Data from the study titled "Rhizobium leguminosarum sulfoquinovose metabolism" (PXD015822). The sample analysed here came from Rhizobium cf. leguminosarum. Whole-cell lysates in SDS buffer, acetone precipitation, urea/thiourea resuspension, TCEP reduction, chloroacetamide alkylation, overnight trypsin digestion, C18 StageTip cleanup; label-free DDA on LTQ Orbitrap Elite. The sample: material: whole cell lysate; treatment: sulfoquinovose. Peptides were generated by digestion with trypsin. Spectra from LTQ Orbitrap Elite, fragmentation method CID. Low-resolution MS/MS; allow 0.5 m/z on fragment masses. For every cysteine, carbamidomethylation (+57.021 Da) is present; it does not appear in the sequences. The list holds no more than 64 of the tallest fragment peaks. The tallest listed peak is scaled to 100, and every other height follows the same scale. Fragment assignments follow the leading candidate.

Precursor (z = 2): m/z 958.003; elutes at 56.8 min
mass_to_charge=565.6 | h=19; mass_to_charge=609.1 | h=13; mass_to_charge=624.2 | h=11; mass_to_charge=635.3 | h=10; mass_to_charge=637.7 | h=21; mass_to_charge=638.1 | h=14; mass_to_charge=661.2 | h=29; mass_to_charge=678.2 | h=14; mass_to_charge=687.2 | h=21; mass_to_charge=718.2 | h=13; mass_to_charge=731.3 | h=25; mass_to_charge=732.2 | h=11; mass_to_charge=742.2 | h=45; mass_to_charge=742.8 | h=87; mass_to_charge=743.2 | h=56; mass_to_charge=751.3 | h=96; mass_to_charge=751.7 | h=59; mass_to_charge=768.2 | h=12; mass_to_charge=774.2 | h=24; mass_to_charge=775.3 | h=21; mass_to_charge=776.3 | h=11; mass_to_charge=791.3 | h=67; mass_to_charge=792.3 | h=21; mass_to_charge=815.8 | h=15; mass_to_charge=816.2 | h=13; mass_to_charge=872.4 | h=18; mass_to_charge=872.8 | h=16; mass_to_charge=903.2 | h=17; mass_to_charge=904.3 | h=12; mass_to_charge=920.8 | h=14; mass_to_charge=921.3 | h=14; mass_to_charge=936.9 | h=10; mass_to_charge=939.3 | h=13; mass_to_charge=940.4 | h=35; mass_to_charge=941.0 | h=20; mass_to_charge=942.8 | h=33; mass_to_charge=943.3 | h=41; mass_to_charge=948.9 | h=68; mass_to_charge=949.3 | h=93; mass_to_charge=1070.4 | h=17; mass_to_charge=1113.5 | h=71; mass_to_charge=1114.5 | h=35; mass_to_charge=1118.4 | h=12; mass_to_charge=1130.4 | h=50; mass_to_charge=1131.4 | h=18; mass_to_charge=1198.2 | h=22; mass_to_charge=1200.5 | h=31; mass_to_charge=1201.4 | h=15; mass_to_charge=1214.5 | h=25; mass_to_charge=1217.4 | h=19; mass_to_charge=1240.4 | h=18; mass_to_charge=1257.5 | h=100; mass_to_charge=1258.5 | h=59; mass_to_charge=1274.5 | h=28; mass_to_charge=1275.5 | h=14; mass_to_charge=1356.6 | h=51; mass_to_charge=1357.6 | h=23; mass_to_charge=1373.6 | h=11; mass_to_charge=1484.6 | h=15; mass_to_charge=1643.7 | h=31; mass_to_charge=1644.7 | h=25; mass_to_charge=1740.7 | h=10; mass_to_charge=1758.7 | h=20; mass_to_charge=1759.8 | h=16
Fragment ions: 678.2 is y(5), 791.3 is y(6) +L, 1130.4 is y(9) +PLE, 565.6 is y(9)²⁺, 1217.4 is y(10) +S, 1274.5 is y(11) +G, 637.7 is y(11)²⁺, 1373.6 is y(12) +V, 687.2 is y(12)²⁺, 751.3 is y(13)²⁺ +Q, 815.8 is y(14)²⁺ +E, 872.4 is y(15)²⁺ +I, 1643.7 is b(15), 1740.7 is b(16) +P, 661.2 is y(5)-NH3, 774.2 is y(6)-NH3, 1484.6 is y(13)-NH3, 624.2 is b(6)-NH3, 768.2 is b(8)-NH3, 949.3 is prec-H2O²⁺, 792.3 is y(6) iso1, 1131.4 is y(9) iso1, 1275.5 is y(11) iso1, 1644.7 is b(15) iso1
Possible sequences:
  GNIEQVGSPLELYSRPR (firm)
Mods: none; Chemical formula: C83H135N25O27; Calculated mass: 1913.9959 Da; Cleavages seen: 11 of 16; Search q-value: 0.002; Observed mass: 1913.991 Da; Order taken from the database: G1-N2, P9-E11, Y13-R15